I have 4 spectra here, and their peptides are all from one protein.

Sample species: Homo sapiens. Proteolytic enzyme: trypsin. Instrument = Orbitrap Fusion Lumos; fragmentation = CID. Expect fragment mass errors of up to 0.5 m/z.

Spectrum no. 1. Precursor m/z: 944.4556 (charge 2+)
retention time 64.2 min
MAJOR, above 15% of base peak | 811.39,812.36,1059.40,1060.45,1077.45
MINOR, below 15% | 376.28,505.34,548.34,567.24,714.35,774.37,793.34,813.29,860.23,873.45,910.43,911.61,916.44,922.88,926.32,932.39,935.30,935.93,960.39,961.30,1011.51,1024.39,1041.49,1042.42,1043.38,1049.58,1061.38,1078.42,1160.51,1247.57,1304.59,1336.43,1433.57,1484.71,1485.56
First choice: GNLGLEGSC(mmts)TVPPNVATGR
Reliability: confident, 99%
Peak assignments: 714.35 is y7, 811.39 is y8, 910.43 is y9, 1011.51 is y10, 1160.51 is y11, 1304.59 is y13, 1433.57 is y14, 774.37 is y15++, 916.44 is y18++, 1077.45 is b11, 1484.71 is b15, 567.24 is b6-NH3, 960.39 is b10-H2O, 961.30 is b10-NH3, 1059.40 is b11-H2O, 812.36 is y8 isotope, 911.61 is y9 isotope, 1078.42 is b11 isotope, 1485.56 is b15 isotope

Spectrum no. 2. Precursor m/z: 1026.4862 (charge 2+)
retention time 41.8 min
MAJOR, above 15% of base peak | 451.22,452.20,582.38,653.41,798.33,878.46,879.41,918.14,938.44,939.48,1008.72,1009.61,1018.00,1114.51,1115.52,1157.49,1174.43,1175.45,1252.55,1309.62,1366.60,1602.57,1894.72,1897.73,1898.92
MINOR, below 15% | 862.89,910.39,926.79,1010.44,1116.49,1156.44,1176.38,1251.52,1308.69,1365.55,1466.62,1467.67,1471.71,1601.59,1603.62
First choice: SLQEGATGGHSC(mmts)PQAMK(tmtpro)
Reliability: confident, 99%
Peak assignments: 451.22 is y1, 582.38 is y2, 653.41 is y3, 878.46 is y5, 1114.51 is y7, 1251.52 is y8, 1308.69 is y9, 1365.55 is y10, 1466.62 is y11, 798.33 is y13++, 862.89 is y14++, 926.79 is y15++, 938.44 is b10, 1174.43 is b12, 1601.59 is b16, 1156.44 is b12-H2O, 1157.49 is b12-NH3, 910.39 is a10, 1115.52 is y7 isotope, 1467.67 is y11 isotope

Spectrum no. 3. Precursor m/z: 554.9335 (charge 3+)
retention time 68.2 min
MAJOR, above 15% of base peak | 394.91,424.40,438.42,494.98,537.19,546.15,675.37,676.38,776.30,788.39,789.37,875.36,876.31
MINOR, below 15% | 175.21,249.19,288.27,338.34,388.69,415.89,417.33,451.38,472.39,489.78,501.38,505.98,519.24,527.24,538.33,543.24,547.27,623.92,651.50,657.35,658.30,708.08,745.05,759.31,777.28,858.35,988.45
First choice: VC(mmts)IGENNVIEEEIR
Reliability: confident, 99%
Peak assignments: 175.21 is y1, 288.27 is y2, 417.33 is y3, 546.15 is y4, 675.37 is y5, 338.34 is y5++, 788.39 is y6, 394.91 is y6++, 501.38 is y8++, 651.50 is y11++, 708.08 is y12++, 249.19 is b2, 776.30 is b7, 388.69 is b7++, 875.36 is b8, 438.42 is b8++, 988.45 is b9, 494.98 is b9++, 623.92 is b11++, 745.05 is b13++, 657.35 is y5-H2O, 658.30 is y5-NH3, 759.31 is b7-NH3, 858.35 is b8-NH3, 547.27 is y4 isotope, 676.38 is y5 isotope, 777.28 is b7 isotope, 789.37 is y6 isotope, 876.31 is b8 isotope

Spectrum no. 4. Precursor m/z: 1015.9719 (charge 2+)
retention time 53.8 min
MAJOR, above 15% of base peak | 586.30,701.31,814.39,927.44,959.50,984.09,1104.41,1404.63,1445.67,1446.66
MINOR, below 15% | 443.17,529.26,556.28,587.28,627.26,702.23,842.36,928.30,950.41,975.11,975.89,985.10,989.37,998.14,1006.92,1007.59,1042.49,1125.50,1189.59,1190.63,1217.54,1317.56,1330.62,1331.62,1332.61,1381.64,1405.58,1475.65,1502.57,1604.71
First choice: IPSEEASQM(ox)DLLDGPGAER
Reliability: confident, 99%
Peak assignments: 529.26 is y5, 586.30 is y6, 701.31 is y7, 814.39 is y8, 927.44 is y9, 1042.49 is y10, 1189.59 is y11, 1317.56 is y12, 1404.63 is y13, 1475.65 is y14, 1604.71 is y15, 959.50 is y18++, 556.28 is b5, 627.26 is b6, 842.36 is b8, 989.37 is b9, 1104.41 is b10, 1217.54 is b11, 1330.62 is b12, 1445.67 is b13, 1502.57 is b14, 950.41 is y18-H2O++, 1006.92 is precursor-H2O++, 587.28 is y6 isotope, 702.23 is y7 isotope, 928.30 is y9 isotope, 1190.63 is y11 isotope, 1331.62 is b12 isotope, 1405.58 is y13 isotope, 1446.66 is b13 isotope

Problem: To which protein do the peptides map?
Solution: ALK tyrosine kinase receptor (ALK, Q9UM73).